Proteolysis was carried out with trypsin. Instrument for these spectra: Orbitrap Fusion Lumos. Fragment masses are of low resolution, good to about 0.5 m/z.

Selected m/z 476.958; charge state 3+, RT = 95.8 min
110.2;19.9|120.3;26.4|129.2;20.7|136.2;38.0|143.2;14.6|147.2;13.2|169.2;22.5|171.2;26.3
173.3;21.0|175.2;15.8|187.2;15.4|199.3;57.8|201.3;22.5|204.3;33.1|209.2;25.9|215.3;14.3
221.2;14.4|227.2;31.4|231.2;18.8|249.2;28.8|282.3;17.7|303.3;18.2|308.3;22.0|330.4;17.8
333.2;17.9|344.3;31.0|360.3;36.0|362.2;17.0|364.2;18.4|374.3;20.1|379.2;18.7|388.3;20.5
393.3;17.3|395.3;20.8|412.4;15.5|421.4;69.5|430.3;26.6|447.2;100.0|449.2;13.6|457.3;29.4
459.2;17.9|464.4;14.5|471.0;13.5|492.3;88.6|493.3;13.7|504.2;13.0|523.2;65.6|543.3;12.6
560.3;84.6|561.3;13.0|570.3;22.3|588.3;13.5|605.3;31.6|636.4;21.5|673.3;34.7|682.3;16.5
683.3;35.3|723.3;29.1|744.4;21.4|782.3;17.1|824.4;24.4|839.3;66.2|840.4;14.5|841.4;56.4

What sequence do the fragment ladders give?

Precursor record: m/z 476.958 | charge 3+ | neutral mass 1427.852 Da.

Beginning at water plus a proton (19.018), read the y ions from the C-terminus:
y1 175.2: +156.2 = R
y3 333.2: +158.0 = a gap (could be A + S, or G + T, in either order)
y4 447.2: +114.0 = N
y5 560.3: +113.1 = L/I
y6 673.3: +113.0 = L/I
y7 744.4: +71.1 = A
y8 841.4: +97.0 = P
MH+ minus the last y ion: 587.5 = an open gap

b series (read from the N-terminus; start 1.007, a proton):
b2 227.2: +226.2 = a gap (could be E + P, or L/I + L/I, in either order)
b? 588.3: +361.1 = an open gap

Combined: [gap 226.2][gap 361.1]PALLN[gap 158.0]R. These steps give only the mass of each gap. L is written for L/I.

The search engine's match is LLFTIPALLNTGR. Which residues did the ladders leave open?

- LL: calculated 226.168, observed 226.2
- FTI: calculated 361.200, observed 361.1
- TG: calculated 158.069, observed 158.0
The whole peptide comes to 1427.850 Da, against 1427.852 measured.

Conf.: 99%
Fragment ions:
175.2  y(1)
199.3  a(2)
227.2  b(2)
333.2  y(3)
421.4  y(8)++
447.2  y(4)
471.0  parent-H2O+++
492.3  b(9)++
543.3  y(5)-NH3
560.3  y(5)
561.3  y(5) isotope
570.3  b(5)-H2O
588.3  b(5)
673.3  y(6)
744.4  y(7)
841.4  y(8)